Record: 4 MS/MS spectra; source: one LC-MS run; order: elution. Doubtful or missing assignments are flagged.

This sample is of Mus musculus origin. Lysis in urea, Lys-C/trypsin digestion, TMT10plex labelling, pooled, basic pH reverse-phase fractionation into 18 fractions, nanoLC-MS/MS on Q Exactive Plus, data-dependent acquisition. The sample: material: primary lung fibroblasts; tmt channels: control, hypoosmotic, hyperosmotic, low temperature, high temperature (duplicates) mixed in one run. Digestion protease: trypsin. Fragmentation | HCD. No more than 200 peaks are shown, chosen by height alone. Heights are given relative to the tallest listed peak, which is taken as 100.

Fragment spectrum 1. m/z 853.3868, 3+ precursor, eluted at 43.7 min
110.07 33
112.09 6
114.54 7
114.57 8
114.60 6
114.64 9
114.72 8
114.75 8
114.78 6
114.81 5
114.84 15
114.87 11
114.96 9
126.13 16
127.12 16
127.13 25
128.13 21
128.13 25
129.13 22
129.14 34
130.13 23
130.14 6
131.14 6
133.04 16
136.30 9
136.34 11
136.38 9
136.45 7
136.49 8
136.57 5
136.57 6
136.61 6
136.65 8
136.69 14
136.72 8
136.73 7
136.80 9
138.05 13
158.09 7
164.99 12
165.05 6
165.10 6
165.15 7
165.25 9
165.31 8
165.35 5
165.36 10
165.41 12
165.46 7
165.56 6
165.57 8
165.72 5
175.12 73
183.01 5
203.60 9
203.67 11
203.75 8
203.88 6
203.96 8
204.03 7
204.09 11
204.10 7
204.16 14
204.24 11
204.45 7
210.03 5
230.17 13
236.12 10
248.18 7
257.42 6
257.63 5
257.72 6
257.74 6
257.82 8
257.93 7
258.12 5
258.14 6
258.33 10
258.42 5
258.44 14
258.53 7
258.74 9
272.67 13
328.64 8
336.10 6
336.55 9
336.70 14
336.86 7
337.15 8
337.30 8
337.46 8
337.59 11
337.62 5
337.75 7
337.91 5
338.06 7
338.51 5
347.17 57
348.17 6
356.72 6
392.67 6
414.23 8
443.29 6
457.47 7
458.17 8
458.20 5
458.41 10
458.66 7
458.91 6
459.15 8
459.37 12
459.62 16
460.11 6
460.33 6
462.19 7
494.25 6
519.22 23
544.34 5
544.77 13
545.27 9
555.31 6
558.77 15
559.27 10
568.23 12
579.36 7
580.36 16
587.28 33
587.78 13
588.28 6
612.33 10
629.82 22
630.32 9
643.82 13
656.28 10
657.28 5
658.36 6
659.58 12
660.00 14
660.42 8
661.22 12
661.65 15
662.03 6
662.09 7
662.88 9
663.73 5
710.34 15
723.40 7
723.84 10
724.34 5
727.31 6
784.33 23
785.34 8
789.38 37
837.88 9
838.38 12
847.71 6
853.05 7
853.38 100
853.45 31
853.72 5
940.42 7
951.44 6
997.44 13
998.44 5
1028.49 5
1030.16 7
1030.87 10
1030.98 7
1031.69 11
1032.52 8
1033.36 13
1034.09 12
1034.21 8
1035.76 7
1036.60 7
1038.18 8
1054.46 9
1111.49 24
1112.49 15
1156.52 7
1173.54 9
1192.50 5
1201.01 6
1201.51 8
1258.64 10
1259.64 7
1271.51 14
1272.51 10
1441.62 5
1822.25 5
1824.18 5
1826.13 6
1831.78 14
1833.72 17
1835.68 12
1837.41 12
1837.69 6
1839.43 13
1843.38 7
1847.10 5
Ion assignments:
| m/z | ion |
|---|---|
| 175.12 | y1+ |
| 347.17 | y3+ |
| 462.19 | y4+ |
| 519.22 | y5+ |
| 656.28 | y6+ |
| 328.64 | y6++ |
| 727.31 | y7+ |
| 784.33 | y8+ |
| 392.67 | y8++ |
| 940.42 | y10+ |
| 997.44 | y11+ |
| 1054.46 | y12+ |
| 1111.49 | y13+ |
| 1271.51 | y14+ |
| 1441.62 | y16+ |
| 443.29 | b2+ |
| 414.23 | b6++ |
| 494.25 | b7++ |
| 558.77 | b8++ |
| 1173.54 | b9+ |
| 587.28 | b9++ |
| 643.82 | b10++ |
| 723.84 | b11++ |
| 837.88 | b15++ |
| 951.44 | b18++ |
| 158.09 | y1-NH3+ |
| 136.57 | y2-H2O++ |
| 555.31 | b3-NH3+ |
| 723.40 | b5-NH3+ |
| 1156.52 | b9-NH3+ |
| 544.34 | a3+ |
| 853.05 | prec+++ |
| 110.07 | Imm-H |
| 112.09 | Imm-R-NH3 |
| 133.04 | Imm-C(cam) |
| 230.17 | tag ion |
| 126.13 | reporter ion |
| 127.12 | reporter ion |
| 127.13 | reporter ion |
| 128.13 | reporter ion |
| 128.13 | reporter ion |
| 129.13 | reporter ion |
| 129.14 | reporter ion |
| 130.13 | reporter ion |
| 130.14 | reporter ion |
| 131.14 | reporter ion |
| 348.17 | y3+ 13C |
| 559.27 | b8++ 13C |
| 587.78 | b9++ 13C |
| 588.28 | b9++ 13C2 |
| 657.28 | y6+ 13C |
| 724.34 | b11++ 13C |
| 785.34 | y8+ 13C |
| 838.38 | b15++ 13C |
| 998.44 | y11+ 13C |
| 1112.49 | y13+ 13C |
| 1272.51 | y14+ 13C |
Best hit: [TMT6plex]-GREPASC[Carbamidomethyl]EGLC[Carbamidomethyl]GGGGVGAHGDGDR as its M+1 isotope, probability 99%

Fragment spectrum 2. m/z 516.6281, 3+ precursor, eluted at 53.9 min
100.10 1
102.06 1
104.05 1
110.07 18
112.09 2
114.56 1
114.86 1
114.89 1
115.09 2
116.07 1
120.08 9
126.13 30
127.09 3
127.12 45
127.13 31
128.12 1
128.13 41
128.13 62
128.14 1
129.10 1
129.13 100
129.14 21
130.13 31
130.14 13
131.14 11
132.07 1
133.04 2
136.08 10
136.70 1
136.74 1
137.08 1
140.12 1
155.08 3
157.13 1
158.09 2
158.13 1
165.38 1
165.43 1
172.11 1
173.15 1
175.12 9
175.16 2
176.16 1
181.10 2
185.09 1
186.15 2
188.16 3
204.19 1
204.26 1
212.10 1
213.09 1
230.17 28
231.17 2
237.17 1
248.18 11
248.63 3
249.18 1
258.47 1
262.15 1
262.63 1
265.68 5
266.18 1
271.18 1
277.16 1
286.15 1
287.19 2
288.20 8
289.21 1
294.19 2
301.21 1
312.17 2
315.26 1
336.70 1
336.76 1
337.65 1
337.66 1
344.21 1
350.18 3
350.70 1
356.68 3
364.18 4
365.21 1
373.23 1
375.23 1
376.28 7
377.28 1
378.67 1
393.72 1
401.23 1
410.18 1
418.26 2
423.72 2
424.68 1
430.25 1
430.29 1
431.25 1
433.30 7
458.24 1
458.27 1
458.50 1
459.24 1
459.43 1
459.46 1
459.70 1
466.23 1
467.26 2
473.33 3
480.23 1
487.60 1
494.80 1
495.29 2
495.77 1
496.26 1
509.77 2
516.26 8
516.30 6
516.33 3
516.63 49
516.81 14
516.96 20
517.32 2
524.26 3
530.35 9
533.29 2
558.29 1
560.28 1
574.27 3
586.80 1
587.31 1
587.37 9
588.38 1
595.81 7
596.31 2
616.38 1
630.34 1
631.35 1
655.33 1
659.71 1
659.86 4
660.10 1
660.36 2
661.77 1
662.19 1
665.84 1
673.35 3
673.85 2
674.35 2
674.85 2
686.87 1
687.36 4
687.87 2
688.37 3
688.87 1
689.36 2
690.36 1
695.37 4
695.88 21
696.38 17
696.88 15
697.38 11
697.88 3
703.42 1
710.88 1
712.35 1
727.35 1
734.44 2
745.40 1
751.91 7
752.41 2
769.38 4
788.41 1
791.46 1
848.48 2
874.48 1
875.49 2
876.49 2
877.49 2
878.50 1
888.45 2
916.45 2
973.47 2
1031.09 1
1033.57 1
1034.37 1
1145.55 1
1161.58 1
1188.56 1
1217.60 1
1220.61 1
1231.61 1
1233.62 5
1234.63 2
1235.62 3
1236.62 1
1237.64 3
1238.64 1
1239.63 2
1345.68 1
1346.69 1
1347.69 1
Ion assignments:
| m/z | ion |
|---|---|
| 376.28 | y1+ |
| 433.30 | y2+ |
| 530.35 | y3+ |
| 265.68 | y3++ |
| 587.37 | y4+ |
| 294.19 | y4++ |
| 734.44 | y5+ |
| 791.46 | y6+ |
| 848.48 | y7+ |
| 287.19 | b1+ |
| 344.21 | b2+ |
| 401.23 | b3+ |
| 350.70 | b5++ |
| 509.77 | b9++ |
| 558.29 | b10++ |
| 586.80 | b11++ |
| 516.63 | prec+++ |
| 120.08 | Imm-F |
| 230.17 | tag ion |
| 126.13 | reporter ion |
| 127.12 | reporter ion |
| 127.13 | reporter ion |
| 128.13 | reporter ion |
| 128.13 | reporter ion |
| 128.14 | reporter ion |
| 129.13 | reporter ion |
| 129.14 | reporter ion |
| 130.13 | reporter ion |
| 130.14 | reporter ion |
| 131.14 | reporter ion |
| 231.17 | tag ion 13C |
| 266.18 | y3++ 13C |
| 377.28 | y1+ 13C |
| 516.96 | prec+++ 13C |
| 588.38 | y4+ 13C |
Best hit: [TMT6plex]-GGGDR[Dimethyl]GGFGPGK[TMT6plex], probability 85%

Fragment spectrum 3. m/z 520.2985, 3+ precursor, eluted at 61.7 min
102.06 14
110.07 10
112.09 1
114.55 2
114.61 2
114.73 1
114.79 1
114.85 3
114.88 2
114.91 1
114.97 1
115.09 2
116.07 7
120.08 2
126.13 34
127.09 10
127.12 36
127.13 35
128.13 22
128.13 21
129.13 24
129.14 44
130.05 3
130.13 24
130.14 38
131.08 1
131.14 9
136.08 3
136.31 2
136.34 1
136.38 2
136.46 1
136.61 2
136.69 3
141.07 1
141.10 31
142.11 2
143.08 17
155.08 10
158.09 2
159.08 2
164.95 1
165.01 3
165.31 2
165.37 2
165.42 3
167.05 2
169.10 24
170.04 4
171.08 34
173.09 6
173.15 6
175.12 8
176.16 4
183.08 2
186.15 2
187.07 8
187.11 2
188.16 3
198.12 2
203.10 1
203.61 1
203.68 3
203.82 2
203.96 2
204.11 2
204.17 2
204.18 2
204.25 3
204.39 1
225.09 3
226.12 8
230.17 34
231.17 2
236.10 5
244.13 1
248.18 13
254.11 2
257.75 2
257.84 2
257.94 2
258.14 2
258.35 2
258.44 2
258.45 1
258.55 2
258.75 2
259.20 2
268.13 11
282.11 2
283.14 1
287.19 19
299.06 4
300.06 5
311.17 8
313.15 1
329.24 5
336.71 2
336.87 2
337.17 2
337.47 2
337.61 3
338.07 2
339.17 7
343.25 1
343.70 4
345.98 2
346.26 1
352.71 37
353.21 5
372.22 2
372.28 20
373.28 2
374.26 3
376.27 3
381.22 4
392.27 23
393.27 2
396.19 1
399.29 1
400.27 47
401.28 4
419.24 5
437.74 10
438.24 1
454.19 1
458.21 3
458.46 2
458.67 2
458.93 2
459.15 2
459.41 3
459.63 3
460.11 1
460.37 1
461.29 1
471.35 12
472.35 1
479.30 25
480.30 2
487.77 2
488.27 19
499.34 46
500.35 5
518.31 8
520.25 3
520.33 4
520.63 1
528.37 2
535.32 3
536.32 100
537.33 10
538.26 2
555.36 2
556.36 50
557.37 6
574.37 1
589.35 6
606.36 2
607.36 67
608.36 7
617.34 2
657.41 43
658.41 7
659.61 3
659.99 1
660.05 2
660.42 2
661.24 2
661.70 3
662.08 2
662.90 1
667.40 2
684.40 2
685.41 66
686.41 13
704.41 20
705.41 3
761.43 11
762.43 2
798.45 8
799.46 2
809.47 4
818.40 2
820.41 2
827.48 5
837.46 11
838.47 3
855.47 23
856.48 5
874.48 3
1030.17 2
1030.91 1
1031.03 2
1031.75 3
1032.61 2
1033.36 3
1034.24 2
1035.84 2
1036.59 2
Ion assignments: no assignments
Best hit: no reliable match

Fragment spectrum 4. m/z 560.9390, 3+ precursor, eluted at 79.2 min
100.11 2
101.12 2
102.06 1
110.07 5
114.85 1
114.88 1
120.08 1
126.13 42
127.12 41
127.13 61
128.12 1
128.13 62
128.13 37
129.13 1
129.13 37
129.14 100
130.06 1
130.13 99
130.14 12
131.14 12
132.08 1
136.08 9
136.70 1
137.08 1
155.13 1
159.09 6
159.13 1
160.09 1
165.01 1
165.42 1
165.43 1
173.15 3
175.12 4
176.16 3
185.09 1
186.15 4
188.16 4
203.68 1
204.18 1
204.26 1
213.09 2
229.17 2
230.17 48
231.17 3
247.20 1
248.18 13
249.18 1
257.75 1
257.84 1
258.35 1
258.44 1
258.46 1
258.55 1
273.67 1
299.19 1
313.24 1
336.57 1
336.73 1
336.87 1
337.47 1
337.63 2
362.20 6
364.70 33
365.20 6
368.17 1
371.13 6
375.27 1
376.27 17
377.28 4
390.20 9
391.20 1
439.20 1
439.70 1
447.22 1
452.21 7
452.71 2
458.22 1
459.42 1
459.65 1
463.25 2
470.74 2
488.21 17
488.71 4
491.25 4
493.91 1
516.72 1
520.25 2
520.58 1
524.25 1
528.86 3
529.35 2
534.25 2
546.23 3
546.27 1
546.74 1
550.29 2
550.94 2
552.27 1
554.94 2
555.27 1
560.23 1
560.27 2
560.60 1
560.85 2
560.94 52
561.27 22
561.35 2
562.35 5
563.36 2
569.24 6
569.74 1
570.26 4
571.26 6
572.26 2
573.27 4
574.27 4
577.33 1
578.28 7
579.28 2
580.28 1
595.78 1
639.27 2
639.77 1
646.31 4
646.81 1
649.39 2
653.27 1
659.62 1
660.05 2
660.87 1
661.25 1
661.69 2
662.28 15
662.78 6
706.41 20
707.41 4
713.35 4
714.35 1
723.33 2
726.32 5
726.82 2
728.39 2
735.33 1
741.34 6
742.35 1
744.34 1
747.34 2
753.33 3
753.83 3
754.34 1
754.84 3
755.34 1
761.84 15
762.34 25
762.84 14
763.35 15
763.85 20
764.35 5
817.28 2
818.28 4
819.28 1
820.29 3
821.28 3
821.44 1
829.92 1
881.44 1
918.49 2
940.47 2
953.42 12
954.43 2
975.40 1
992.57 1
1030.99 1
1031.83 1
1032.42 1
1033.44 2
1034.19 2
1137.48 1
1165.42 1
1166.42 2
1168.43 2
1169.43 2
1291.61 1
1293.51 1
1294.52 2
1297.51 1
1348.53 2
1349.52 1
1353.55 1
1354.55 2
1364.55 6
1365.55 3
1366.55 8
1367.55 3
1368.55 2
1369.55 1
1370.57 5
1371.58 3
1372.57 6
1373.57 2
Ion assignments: no assignments
Best hit: not identified